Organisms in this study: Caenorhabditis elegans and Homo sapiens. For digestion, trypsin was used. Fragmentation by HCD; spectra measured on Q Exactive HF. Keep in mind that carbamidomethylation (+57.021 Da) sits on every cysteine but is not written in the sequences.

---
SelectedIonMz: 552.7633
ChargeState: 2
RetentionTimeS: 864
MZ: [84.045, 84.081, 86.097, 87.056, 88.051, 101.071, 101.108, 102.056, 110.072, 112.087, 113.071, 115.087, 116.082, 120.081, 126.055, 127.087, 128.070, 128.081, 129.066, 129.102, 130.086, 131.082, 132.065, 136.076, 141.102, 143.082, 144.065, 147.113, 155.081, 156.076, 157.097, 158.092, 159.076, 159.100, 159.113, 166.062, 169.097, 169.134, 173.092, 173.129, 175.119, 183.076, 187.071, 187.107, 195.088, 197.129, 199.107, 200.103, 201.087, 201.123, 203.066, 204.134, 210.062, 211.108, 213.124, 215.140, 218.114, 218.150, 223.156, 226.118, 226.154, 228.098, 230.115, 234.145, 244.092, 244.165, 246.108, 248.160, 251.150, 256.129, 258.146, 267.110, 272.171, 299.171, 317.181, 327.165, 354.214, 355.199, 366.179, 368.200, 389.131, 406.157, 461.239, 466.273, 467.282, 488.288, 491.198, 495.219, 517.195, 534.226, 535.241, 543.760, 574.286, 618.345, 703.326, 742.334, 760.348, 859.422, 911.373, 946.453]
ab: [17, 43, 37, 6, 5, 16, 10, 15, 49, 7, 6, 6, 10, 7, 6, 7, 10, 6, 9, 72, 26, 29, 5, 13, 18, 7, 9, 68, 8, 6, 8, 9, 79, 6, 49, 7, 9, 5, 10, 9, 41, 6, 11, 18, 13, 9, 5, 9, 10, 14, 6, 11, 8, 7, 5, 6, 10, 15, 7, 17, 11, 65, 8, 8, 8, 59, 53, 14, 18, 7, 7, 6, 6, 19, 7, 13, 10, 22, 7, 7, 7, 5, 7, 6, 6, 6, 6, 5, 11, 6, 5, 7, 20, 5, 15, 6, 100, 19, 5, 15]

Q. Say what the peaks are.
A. y1 +K 147.113 | y2 +P 244.165 | y5 +SDQ 574.286 | y6 +E 703.326 | y7 +G 760.348 | y8 +V 859.422 | y9 +S 946.453 | b2 +TG 159.076 | b3 +S 246.108 | y1-H2O 129.102 | y1-NH3 130.086 | y2-H2O 226.154 | y3-H2O 354.214 | y3-NH3 355.199 | y7-H2O 742.334 | b3-H2O 228.098 | b4-H2O 327.165 | a2 131.082 | a3 218.114 | precursor-H2O²⁺ 543.760 | internal GESD 389.131 | immonium E-H2O 84.045 | immonium K-NH3 84.081 | immonium Q 101.071 | immonium K 101.108 | immonium E 102.056

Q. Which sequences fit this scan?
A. TGSVGESDQPK (prob. 99%)

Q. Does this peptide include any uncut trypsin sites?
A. It has none.

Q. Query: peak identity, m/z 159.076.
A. The ion b2 accounts for m/z 159.076: the first 2 residues (TG), charge 1+.